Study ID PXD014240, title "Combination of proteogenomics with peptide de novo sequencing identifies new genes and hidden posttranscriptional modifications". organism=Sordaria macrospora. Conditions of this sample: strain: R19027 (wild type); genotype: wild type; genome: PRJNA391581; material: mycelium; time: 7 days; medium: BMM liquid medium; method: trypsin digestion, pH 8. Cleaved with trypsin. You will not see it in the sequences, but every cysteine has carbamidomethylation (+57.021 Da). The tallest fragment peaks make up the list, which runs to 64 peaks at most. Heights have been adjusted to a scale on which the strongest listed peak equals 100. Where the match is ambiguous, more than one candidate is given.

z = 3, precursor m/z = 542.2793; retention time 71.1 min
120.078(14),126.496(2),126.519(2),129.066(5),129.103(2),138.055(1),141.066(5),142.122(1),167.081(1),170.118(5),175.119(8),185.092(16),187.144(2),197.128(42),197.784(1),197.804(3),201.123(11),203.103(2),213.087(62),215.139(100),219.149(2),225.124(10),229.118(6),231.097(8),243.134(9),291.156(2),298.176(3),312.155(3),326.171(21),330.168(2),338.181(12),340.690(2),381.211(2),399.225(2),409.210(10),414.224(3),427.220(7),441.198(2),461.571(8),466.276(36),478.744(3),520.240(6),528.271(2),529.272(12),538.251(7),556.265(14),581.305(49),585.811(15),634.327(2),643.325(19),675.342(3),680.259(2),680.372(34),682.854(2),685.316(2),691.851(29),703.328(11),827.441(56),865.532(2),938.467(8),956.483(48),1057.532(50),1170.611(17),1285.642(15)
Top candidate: ELPDLTEFVDKYR (0.99)
Modified residues: none
Elemental formula: C74H113N17O24
Monoisotopic mass: 1623.8144 Da
Error: +1.0 ppm
Bonds covered: 11 of 12
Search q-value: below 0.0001
Protein's organism: Sordaria macrospora
Precursor neutral mass: 1623.816 Da
Fragment ions:
a2: 215.139
PD internal: 213.087
y6: 827.441
y8: 1057.532
y4: 581.305
y7: 956.483
y3: 466.276
y5: 680.372
y11 2+: 691.851
LPD internal: 326.171
y10 2+: 643.325
y9: 1170.611
PD-CO internal: 185.092
y9 2+: 585.811
y10: 1285.642
y2: 338.181
y8 2+: 529.272
PDLTEF internal: 703.328
DL-CO internal: 201.123
b2-H2O: 225.124
b2: 243.134
y7-H2O: 938.467
y11 3+: 461.571
y1: 175.119
TE internal: 231.097
PDLT internal: 427.220
DL internal: 229.118
y7 2+: 478.744
y6 2+: 414.224
DLT-H2O internal: 312.155
TE-CO internal: 203.103
DLT internal: 330.168
y4 2+: 291.156
y5 2+: 340.690